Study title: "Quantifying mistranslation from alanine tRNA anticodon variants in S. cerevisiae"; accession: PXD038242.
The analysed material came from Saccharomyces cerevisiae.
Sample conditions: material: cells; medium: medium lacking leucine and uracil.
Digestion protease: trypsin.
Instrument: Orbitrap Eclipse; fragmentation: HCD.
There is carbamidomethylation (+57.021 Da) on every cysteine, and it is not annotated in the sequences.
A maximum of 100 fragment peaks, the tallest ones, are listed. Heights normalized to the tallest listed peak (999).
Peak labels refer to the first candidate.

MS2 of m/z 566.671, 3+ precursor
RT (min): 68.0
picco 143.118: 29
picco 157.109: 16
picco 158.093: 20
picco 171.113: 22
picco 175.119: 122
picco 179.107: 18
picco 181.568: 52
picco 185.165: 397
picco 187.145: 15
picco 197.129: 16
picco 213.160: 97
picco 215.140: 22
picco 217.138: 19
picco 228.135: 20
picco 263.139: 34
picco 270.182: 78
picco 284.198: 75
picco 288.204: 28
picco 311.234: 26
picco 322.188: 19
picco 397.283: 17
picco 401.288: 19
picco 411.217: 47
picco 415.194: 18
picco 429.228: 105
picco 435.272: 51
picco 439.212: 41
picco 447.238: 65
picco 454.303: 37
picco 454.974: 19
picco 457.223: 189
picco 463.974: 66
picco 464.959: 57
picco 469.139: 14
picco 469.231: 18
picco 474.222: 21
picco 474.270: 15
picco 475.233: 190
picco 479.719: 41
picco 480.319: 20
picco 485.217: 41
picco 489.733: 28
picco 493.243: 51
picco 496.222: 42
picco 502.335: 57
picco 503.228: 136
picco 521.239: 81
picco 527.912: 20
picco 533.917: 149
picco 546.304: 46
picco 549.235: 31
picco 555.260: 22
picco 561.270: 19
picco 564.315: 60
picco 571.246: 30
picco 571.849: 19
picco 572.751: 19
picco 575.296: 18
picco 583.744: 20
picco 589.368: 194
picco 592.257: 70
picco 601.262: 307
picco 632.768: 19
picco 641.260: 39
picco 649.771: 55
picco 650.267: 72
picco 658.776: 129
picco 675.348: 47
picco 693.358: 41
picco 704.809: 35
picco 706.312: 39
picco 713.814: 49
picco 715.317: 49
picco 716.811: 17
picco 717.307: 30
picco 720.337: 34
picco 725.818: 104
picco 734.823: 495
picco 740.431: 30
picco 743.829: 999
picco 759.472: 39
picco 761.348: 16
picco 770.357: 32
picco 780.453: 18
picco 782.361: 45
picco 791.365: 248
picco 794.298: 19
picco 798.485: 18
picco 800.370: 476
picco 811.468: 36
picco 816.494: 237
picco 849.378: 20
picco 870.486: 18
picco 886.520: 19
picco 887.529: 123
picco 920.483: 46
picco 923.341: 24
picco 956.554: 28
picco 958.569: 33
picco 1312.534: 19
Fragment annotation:
y1 +R	175.119
y2 +L	288.204
y3 +I	401.288
y4 +T	502.335
y5 +S	589.368
y6 +K(+42.01)	759.472
y7 +G	816.494
y8 +A	887.529
y9 +A	958.569
b2 +LG	171.113
b3 +L	284.198
b4 +L	397.283
b8	740.431
b9 +A	811.468
y1-H2O	157.109
y1-NH3	158.093
y7-H2O	798.485
b5-H2O	480.319
a2	143.118
Proposed peptide: LGLLTGANAAGK(+42.01)STILR, 99%
Calculated monoisotopic mass: 1696.9836 Da; Matched intensity: 15%; Cleavages seen: 12 of 16; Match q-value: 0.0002; Protein: DNA mismatch repair protein MSH6 (MSH6, Q03834); Residues: 977-993; Species: Saccharomyces cerevisiae; Order taken from the database: L1-G2, T5-N8